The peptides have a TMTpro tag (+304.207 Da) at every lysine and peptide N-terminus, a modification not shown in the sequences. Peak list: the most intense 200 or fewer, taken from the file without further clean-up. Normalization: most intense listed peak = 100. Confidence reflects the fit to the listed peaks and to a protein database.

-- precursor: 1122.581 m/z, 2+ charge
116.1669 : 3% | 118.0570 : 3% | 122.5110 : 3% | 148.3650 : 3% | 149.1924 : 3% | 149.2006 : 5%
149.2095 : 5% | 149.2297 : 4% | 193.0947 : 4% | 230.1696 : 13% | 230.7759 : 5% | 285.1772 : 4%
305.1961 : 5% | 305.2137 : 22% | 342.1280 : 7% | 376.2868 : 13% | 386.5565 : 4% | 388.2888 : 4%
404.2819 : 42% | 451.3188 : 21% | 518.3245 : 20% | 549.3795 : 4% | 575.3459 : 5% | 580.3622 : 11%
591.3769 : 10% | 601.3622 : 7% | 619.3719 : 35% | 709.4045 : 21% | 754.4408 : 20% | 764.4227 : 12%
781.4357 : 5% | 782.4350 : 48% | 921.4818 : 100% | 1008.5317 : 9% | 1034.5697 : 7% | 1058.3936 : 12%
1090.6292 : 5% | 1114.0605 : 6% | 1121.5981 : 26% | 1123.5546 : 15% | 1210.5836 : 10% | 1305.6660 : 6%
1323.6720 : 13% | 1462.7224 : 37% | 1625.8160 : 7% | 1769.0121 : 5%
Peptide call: VNTYPEDSLPDEEK
Probability: 0.99
Modified residues: only the fixed ones | Formula: C86[13C]14H156N18[15N]4O35 | Share of listed intensity explained: 76% | Cleavages seen: 10 of 13 | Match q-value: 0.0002 | Protein match: Mitogen-activated protein kinase kinase kinase kinase 5 (Map4k5, Q8BPM2) | Residues: 398-411 | Observed mass: 2243.147 Da | Stretches of unproven order: P5-E6, D7-S8, P10-D11
Peak annotations: 451.3188 -> y1; 580.3622 -> y2; 709.4045 -> y3; 921.4818 -> y5; 1034.5697 -> y6; 1462.7224 -> y10; 404.2819 -> b1; 518.3245 -> b2; 619.3719 -> b3; 782.4350 -> b4; 1008.5317 -> b6; 1210.5836 -> b8; 1323.6720 -> b9; 601.3622 -> b3-H2O; 764.4227 -> b4-H2O; 1305.6660 -> b9-H2O; 376.2868 -> a1; 591.3769 -> a3; 754.4408 -> a4; 1114.0605 -> parent-NH3^2; 342.1280 -> int(PED); 305.2137 -> whole tag

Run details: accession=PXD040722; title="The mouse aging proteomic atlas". The specimen is from Mus musculus. The proteins had been digested by trypsin. MS instrument: Orbitrap Fusion Lumos.